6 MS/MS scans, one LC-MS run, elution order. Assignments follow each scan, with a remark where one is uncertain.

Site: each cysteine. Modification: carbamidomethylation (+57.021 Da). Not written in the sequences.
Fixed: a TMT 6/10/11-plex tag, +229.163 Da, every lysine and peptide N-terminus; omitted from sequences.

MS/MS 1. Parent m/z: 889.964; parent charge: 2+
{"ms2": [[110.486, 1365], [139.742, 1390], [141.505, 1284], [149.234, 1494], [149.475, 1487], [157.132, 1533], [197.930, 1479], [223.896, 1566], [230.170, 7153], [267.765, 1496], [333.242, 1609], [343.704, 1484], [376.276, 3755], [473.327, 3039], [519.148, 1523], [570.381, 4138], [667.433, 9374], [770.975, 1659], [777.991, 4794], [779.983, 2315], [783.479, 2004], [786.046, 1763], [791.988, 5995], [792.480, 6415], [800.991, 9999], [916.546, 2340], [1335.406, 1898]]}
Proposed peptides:
* RRVS(+79.97)HS(+79.97)PPPK | 0.90
Chemical formula: C66[13C]8H127N21[15N]2O23P2; Monoisotopic mass: 1777.9159 Da; Share of listed intensity explained: 33%; Backbone bonds with an ion: 4 of 9
Peak labels: 376.276 y1; 473.327 y2; 570.381 y3; 667.433 y4; 230.170 whole tag

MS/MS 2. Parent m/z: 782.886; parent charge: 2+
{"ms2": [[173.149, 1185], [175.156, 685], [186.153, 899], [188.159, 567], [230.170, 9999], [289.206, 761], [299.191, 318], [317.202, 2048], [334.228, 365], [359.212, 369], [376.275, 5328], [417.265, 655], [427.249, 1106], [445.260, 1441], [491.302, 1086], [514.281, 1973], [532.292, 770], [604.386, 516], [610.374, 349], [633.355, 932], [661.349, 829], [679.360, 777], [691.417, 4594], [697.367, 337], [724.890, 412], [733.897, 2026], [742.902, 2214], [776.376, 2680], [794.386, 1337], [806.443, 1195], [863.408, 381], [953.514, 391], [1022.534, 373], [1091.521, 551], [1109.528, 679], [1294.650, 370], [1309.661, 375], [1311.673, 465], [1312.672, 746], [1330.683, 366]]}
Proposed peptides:
* ENS(+79.97)TVDFSK | 0.30
* ENST(+79.97)VDFSK | 0.20
* anything else | 0.50
The peaks do not settle the modification site.
Peak labels (first sequence): 376.275 y1; 610.374 y3; 359.212 b1; 1091.521 b8-H3PO4; 445.260 a2; 733.897 prec-H3PO4 2+; 230.170 whole tag

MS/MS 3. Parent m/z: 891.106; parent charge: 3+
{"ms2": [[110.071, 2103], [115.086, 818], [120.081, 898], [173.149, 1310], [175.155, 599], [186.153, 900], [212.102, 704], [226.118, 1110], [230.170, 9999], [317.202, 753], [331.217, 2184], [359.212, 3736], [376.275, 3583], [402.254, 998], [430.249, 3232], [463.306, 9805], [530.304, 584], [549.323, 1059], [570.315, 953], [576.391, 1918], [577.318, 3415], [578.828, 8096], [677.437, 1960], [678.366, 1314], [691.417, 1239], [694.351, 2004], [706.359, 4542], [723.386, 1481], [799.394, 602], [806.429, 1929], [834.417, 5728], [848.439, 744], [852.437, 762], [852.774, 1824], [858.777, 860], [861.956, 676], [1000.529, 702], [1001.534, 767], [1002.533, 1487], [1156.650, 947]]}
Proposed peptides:
* EAFEQPQTSST(+79.97)PPRDLDSK | 0.45
* EAFEQPQTS(+79.97)STPPRDLDSK | 0.20
* EAFEQPQT(+79.97)SSTPPRDLDSK | 0.15
* EAFEQPQTSS(+79.97)TPPRDLDSK | 0.15
The peaks do not settle the modification site.
Peak labels (first sequence): 376.275 y1; 463.306 y2; 691.417 y4; 530.304 y7 2+; 1156.650 y8; 578.828 y8 2+; 359.212 b1; 430.249 b2; 577.318 b3; 706.359 b4; 834.417 b5; 570.315 y8-NH3 2+; 331.217 a1; 402.254 a2; 549.323 a3; 678.366 a4; 226.118 internal QP; 694.351 internal PPRDLD; 120.081 immonium F; 230.170 whole tag

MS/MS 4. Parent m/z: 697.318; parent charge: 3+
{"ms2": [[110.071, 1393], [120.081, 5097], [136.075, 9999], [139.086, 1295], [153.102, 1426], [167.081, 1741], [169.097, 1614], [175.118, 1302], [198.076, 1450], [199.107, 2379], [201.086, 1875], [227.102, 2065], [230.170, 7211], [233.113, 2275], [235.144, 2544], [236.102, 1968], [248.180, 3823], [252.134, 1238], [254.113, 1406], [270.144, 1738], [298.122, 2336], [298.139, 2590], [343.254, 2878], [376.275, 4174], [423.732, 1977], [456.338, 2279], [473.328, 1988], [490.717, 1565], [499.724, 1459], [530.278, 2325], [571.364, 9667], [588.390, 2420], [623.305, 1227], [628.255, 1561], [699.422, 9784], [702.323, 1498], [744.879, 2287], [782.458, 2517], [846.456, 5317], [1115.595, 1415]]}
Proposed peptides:
* ILDQM(+15.99)PATPSS(+79.97)PMYVD | 0.55
* ILDQM(+15.99)PATPSSPMY(+79.97)VD | 0.20
* ILDQM(+15.99)PATPS(+79.97)SPMYVD | 0.15
* anything else | 0.10
The peaks do not settle the modification site.
Peak labels (first sequence): 233.113 y2; 343.254 b1; 456.338 b2; 571.364 b3; 699.422 b4; 846.456 b5; 1115.595 b8; 782.458 b5-CH4SO; 252.134 internal PAT-H2O; 270.144 internal PAT; 136.075 immonium Y; 230.170 whole tag

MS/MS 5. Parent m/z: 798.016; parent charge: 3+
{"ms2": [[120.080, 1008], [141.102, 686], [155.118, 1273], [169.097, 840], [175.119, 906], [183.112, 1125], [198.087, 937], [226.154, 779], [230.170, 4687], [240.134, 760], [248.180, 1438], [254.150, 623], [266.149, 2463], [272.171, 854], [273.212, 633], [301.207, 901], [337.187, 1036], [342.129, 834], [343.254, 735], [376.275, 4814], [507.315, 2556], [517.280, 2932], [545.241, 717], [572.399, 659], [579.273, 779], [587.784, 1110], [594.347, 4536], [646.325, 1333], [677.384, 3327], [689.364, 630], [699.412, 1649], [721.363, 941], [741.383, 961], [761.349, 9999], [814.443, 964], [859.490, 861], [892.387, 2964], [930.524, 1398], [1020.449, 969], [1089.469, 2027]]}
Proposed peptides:
* ATDEDMQS(+79.97)LAS(+79.97)LM(+15.99)SMK | 0.99
Chemical formula: C86[13C]8H162N20[15N]2O39P2S3; Monoisotopic mass: 2391.0216 Da; Share of listed intensity explained: 62%; Backbone bonds with an ion: 10 of 15
Peak labels: 376.275 y1; 507.315 y2; 594.347 y3; 741.383 y4; 301.207 b1; 517.280 b3; 646.325 b4; 761.349 b5; 892.387 b6; 1020.449 b7; 677.384 y4-CH4SO; 1089.469 b8-H3PO4; 273.212 a1; 230.170 whole tag

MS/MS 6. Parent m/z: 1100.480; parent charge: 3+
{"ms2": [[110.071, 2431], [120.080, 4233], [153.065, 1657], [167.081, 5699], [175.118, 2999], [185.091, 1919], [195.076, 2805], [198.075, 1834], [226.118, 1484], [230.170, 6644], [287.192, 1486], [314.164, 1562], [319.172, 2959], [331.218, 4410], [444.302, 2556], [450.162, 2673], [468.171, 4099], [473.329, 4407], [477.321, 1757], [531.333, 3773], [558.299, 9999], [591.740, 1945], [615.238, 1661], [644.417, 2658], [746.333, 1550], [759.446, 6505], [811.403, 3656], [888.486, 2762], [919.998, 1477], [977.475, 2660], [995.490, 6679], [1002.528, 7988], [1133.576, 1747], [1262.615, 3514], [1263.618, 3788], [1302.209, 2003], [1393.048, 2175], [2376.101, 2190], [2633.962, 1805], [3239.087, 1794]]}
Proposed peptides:
* TISIDENMEPS(+79.97)PTGDFYPSPSS(+79.97)PAAGSR | 0.60
* TISIDENMEPSPT(+79.97)GDFYPSPSS(+79.97)PAAGSR | 0.10
* TISIDENMEPS(+79.97)PTGDFYPSPS(+79.97)SPAAGSR | 0.10
* TISIDENMEPSPTGDFY(+79.97)PSPSS(+79.97)PAAGSR | 0.10
* anything else | 0.10
The peaks do not settle the modification site.
Peak labels (first sequence): 175.118 y1; 319.172 y3; 558.299 y6; 331.218 b1; 444.302 b2; 531.333 b3; 644.417 b4; 759.446 b5; 888.486 b6; 1002.528 b7; 1133.576 b8; 1262.615 b9; 314.164 y7-H3PO4 2+; 811.403 y9-H3PO4; 995.490 y11-H3PO4; 167.081 internal PS-H2O; 185.091 internal PS; 120.080 immonium F; 230.170 whole tag; 1263.618 b9 isotope

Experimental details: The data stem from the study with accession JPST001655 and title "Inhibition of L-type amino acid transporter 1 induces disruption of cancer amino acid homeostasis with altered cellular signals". Sample source (organism): Homo sapiens. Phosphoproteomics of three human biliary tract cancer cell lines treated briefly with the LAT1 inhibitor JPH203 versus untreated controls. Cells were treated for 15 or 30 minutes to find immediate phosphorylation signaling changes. Tryptic phosphopeptides enriched by Fe(III)-IMAC, TMT 10-plex labeled, mixed, high pH C18 fractionated; nano LC-MS/MS on Q Exactive, MS2-based TMT quantitation. Cleavage enzyme: trypsin. The experiment used Q Exactive as its mass spectrometer.